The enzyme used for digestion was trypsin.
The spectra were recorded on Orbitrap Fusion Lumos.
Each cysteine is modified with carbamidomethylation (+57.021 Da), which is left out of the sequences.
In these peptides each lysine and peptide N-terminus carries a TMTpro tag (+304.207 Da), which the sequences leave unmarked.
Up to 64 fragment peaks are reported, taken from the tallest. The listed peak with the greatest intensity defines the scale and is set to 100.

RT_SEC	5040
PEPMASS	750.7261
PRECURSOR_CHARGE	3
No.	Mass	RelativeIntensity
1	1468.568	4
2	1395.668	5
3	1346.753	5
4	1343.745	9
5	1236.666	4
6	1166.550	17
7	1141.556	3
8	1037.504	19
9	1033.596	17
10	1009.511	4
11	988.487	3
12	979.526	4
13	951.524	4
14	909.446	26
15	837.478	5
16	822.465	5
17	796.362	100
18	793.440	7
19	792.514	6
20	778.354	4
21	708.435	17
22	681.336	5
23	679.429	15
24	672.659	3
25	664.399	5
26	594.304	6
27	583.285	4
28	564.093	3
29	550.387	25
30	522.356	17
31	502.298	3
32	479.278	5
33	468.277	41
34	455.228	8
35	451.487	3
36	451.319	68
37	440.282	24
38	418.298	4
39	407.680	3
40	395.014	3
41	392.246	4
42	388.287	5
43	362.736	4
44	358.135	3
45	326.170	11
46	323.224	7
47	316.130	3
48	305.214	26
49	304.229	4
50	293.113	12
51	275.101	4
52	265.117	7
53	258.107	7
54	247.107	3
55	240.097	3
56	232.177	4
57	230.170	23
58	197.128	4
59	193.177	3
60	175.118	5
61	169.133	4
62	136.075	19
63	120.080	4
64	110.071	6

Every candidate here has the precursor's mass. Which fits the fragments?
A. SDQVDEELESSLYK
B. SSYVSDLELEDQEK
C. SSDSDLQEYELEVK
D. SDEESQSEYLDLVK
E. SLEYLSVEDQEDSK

Option: C; peptide: SSDSDLQEYELEVK.

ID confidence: confident
Labelled peaks: 136.075 -> Imm-Y, 240.097 -> int QE-H2O, 258.107 -> int QE, 265.117 -> int EY-CO, 275.101 -> int EY-H2O, 293.113 -> int EY, 305.214 -> intact tag, 392.246 -> b1, 451.319 -> y1, 479.278 -> b2, 550.387 -> y2, 594.304 -> b3, 679.429 -> y3, 681.336 -> b4, 778.354 -> b5-H2O, 792.514 -> y4, 796.362 -> b5, 909.446 -> b6, 1009.511 -> a7, 1037.504 -> b7, 1166.550 -> b8